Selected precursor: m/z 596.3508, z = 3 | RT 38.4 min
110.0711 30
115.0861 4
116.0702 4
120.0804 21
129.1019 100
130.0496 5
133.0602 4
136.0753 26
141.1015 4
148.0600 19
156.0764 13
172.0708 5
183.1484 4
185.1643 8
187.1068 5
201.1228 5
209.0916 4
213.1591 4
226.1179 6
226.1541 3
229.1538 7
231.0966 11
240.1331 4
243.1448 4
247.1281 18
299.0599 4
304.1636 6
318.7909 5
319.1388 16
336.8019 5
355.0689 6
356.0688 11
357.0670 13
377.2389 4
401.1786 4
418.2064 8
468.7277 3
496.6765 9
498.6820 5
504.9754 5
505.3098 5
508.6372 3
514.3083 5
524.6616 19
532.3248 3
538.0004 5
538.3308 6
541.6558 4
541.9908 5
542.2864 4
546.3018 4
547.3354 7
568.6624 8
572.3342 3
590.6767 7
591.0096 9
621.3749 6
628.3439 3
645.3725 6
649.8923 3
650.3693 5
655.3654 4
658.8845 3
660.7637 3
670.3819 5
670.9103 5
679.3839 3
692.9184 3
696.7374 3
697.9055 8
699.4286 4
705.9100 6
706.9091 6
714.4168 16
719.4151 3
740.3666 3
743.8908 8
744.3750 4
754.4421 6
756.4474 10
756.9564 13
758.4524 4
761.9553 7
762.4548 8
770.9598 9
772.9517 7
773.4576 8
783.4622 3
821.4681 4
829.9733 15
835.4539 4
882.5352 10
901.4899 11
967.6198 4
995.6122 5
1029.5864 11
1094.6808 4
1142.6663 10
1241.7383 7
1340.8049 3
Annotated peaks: imm F at 120.0804 | y1-H2O at 130.0496 | y1 at 148.0600 | b2-NH3 at 226.1179 | b2 at 243.1448 | y2 at 247.1281 | internal-GFV at 304.1636 | internal-NGF at 319.1388 | internal-NGFV at 418.2064 | b5 at 546.3018 | precursor-NH3³⁺ at 590.6767 | precursor-NH3³⁺ isotope at 591.0096 | y11²⁺ at 621.3749 | b6-NH3 at 628.3439 | b6 at 645.3725 | b12²⁺ at 650.3693 | y12²⁺ at 670.9103 | b13-NH3²⁺ at 705.9100 | b13²⁺ at 714.4168 | b7 at 758.4524 | b14-H2O²⁺ at 761.9553 | b14-H2O²⁺ isotope at 762.4548 | b14²⁺ at 770.9598 | y14²⁺ at 772.9517 | y14²⁺ isotope at 773.4576 | y15²⁺ at 829.9733 | y8 at 901.4899 | y9 at 1029.5864 | y10 at 1142.6663 | y11 at 1241.7383 | y12 at 1340.8049
Best candidate: KNGFVVLKGRPCKIVE
Match confidence: confident, 99%
Alternatives: nothing close
Modifications: none
Precursor mass error: +1.0 ppm
Intensity explained: 34%
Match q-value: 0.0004
Measured neutral mass: 1786.031 Da

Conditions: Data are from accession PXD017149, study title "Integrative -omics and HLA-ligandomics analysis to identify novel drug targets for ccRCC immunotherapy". The sample was prepared from Homo sapiens. Experimental condition: material: tumor tissue; clinical group: clear cell renal cell carcinoma; extract: HLA class II peptides (Tü39 and L243 immunoprecipitation). Undigested sample; no protease applied. Instrument used: LTQ Orbitrap. Fragmentation used: HCD.